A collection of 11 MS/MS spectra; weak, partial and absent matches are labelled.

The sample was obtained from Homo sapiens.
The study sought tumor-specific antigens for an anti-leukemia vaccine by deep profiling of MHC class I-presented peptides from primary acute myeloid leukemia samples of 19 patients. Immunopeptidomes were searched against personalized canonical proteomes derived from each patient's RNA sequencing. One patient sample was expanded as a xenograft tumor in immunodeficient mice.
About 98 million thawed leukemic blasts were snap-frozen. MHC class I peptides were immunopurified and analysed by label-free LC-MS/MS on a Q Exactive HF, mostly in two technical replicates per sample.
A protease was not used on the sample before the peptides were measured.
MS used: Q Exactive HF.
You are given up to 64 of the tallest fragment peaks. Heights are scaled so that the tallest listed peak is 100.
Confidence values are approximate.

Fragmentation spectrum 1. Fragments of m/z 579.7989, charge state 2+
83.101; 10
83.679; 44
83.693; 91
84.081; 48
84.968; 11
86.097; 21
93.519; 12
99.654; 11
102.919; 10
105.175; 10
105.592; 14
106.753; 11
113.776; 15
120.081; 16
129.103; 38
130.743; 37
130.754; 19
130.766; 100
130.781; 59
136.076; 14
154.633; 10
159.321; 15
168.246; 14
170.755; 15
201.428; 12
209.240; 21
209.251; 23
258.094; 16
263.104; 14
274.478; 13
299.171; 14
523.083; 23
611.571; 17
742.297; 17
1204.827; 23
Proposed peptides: unidentified

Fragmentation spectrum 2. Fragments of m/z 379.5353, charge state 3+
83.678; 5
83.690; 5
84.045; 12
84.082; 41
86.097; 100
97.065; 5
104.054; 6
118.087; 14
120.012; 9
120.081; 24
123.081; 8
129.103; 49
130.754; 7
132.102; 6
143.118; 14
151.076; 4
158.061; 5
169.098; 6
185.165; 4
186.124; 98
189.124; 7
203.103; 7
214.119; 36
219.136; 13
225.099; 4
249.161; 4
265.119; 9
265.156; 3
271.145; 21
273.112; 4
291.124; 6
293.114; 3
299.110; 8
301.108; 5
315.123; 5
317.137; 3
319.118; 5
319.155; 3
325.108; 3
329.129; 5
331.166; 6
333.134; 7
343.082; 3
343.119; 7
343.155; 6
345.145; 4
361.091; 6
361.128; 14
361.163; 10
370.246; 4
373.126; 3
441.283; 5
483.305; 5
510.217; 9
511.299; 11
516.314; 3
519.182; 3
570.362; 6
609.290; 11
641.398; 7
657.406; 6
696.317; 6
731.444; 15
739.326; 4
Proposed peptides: no reliable match

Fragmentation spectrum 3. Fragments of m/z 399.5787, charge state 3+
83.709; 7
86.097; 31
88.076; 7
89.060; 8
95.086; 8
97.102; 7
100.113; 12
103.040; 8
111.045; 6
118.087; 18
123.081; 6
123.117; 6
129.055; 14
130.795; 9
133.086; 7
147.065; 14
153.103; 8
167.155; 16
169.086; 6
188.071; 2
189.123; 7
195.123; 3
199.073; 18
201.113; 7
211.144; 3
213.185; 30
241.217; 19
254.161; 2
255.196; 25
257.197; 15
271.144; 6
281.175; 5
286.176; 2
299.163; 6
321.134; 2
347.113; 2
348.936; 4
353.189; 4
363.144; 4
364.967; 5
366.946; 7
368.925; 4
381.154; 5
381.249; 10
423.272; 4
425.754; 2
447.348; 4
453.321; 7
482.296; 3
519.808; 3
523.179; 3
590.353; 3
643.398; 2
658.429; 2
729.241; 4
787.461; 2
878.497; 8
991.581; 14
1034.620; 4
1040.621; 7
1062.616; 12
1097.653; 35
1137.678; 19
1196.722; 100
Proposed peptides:
1. RPRETRVIAV: 95%
Modified residues: none
Monoisotopic mass: 1195.7149 Da
Precursor error: -0.6 ppm
Share of listed intensity explained: 32%
Assigned peaks: 118.087 y_1, 189.123 y_2, 658.429 y_6, 787.461 y_7, 1040.621 y_9, 254.161 b_2, 878.497 b_7-NH3, 991.581 b_8-NH3, 1062.616 b_9-NH3, 1196.722 parent, 86.097 immonium L/I

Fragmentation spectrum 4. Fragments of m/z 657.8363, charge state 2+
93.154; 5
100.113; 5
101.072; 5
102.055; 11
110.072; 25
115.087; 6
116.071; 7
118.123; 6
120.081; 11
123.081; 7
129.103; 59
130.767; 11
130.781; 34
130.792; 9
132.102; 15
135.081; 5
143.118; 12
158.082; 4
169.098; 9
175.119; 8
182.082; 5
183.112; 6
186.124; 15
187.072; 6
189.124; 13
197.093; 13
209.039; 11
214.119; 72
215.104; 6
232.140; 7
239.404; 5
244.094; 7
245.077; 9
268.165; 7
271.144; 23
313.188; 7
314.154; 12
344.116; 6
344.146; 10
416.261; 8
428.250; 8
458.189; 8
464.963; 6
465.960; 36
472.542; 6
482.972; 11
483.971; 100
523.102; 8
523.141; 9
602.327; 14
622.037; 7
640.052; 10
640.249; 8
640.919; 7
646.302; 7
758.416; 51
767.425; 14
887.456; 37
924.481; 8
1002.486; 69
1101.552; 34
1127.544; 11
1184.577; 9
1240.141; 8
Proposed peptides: not identified

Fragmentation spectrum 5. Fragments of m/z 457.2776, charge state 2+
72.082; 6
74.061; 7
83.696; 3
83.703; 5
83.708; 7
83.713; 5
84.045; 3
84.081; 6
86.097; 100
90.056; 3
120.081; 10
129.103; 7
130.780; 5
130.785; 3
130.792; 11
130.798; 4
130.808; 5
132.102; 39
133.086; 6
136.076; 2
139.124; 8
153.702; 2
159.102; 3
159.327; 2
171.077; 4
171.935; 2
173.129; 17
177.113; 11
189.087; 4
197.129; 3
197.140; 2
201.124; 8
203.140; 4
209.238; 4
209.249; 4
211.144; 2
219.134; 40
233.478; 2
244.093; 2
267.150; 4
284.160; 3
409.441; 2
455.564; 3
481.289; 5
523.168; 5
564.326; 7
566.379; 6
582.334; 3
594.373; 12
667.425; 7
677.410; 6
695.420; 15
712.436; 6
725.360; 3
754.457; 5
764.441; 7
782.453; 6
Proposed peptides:
1. LPRGGLTSI: 90%
Modified residues: none
Monoisotopic mass: 912.5393 Da
Precursor error: +1.5 ppm
Share of listed intensity explained: 59%
Assigned peaks: 132.102 y_1, 219.134 y_2, 211.144 b_2, 481.289 b_5, 594.373 b_6, 695.420 b_7, 782.453 b_8, 201.124 y_2-H2O, 677.410 b_7-H2O, 764.441 b_8-H2O, 566.379 a_6, 667.425 a_7, 754.457 a_8, 171.077 internal TS-H2O, 189.087 internal TS, 582.334 internal PRGGLT, 74.061 immonium T, 86.097 immonium L/I

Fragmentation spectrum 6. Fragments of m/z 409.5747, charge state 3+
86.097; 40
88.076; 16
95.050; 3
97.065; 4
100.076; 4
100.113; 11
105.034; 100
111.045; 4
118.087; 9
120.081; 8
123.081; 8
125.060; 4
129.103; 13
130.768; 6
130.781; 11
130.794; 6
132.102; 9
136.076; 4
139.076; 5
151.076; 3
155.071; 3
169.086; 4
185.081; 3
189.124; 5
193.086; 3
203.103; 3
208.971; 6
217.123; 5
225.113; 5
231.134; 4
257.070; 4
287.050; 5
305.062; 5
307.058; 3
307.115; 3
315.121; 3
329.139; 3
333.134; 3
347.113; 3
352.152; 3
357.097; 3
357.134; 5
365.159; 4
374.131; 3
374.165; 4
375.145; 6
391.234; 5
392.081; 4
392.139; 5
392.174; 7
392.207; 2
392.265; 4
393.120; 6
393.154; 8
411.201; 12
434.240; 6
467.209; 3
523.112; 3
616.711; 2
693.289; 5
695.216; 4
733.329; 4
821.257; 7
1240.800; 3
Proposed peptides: no confident match

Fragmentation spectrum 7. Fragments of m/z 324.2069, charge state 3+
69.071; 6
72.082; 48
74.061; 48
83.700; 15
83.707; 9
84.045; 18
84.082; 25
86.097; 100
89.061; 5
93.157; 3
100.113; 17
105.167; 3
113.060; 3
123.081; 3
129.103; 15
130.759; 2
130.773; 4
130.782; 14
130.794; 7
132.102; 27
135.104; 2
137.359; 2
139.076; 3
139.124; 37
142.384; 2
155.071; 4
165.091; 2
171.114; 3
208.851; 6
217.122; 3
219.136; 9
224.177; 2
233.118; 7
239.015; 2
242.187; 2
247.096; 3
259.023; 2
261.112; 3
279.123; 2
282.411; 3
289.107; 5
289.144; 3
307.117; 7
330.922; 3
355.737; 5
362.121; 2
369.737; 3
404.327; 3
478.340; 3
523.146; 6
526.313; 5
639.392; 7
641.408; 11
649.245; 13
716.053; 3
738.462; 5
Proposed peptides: not identified

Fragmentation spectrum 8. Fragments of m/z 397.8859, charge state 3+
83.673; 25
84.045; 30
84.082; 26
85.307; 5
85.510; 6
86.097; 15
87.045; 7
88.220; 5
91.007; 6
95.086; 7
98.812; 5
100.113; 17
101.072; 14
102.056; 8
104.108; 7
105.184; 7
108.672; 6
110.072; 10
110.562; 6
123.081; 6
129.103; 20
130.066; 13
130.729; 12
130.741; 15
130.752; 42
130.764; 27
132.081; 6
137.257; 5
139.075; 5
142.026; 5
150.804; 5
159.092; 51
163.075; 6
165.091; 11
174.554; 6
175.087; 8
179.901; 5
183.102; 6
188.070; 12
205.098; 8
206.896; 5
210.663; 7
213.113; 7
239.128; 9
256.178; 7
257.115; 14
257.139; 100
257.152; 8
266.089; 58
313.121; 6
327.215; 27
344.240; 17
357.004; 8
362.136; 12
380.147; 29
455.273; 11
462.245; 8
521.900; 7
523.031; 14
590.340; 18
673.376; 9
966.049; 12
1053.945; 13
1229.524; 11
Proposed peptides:
1. RVAQM[Oxidation]KRTW: 90%
Modified residues: oxidation on M5
Monoisotopic mass: 1190.6342 Da
Precursor error: +1.4 ppm
Share of listed intensity explained: 23%
Assigned peaks: 205.098 y_1, 462.245 y_3, 590.340 y_4, 256.178 b_2, 327.215 b_3, 455.273 b_4, 673.376 y_5-CH4SO, 84.045 immonium Q-NH3, 84.082 immonium K-NH3, 101.072 immonium Q, 159.092 immonium W

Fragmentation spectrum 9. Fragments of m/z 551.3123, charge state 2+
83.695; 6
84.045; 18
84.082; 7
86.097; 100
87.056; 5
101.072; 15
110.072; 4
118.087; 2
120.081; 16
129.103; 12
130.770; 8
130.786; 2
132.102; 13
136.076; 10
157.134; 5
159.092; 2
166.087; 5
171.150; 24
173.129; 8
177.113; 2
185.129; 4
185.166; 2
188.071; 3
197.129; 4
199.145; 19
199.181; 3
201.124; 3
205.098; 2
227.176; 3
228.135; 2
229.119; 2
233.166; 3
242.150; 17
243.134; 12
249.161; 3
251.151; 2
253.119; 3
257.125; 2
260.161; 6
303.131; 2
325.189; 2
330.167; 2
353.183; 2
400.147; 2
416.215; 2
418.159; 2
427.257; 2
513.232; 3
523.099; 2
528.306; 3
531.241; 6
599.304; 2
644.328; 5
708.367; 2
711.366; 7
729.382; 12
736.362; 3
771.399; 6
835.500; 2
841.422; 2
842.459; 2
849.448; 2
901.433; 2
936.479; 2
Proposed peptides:
1. VVLDTSNIQL: 95%
Modified residues: none
Monoisotopic mass: 1100.6077 Da
Precursor error: +2.1 ppm
Share of listed intensity explained: 62%
Assigned peaks: 132.102 y_1, 260.161 y_2, 199.145 b_2, 427.257 b_4, 528.306 b_5, 729.382 b_7, 842.459 b_8, 242.150 y_2-H2O, 243.134 y_2-NH3, 711.366 b_7-H2O, 171.150 a_2, 201.124 internal LD-CO, 228.135 internal NI, 229.119 internal LD, 303.131 internal TSN, 330.167 internal LDT, 416.215 internal TSNI, 418.159 internal DTSN, 84.045 immonium Q-NH3, 86.097 immonium L/I, 87.056 immonium N, 101.072 immonium Q

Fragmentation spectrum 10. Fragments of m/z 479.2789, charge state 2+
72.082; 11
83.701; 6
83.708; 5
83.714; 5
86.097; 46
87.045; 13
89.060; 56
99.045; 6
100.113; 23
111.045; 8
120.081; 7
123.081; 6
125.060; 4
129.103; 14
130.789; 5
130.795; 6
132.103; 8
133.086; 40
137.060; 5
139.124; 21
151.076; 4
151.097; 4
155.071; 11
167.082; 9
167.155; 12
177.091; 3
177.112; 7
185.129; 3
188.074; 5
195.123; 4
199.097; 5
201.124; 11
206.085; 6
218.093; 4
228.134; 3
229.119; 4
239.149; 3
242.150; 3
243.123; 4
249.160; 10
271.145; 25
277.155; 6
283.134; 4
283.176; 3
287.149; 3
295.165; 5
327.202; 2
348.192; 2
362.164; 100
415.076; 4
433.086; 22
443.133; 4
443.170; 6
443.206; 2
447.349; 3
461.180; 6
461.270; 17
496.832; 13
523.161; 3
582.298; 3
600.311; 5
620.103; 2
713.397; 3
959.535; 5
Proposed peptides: unknown

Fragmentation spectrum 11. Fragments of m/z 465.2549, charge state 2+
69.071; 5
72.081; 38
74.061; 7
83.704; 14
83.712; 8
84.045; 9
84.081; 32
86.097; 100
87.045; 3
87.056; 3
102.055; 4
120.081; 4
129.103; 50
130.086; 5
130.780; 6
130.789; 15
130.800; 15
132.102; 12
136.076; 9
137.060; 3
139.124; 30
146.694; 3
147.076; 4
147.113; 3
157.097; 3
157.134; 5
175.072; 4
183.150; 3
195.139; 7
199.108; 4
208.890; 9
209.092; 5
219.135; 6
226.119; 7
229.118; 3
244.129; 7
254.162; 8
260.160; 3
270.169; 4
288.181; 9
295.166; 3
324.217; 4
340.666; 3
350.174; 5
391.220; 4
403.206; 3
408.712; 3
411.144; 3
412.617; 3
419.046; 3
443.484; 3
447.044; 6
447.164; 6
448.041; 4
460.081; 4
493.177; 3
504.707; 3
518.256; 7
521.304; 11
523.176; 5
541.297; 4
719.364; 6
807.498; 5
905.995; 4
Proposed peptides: unassigned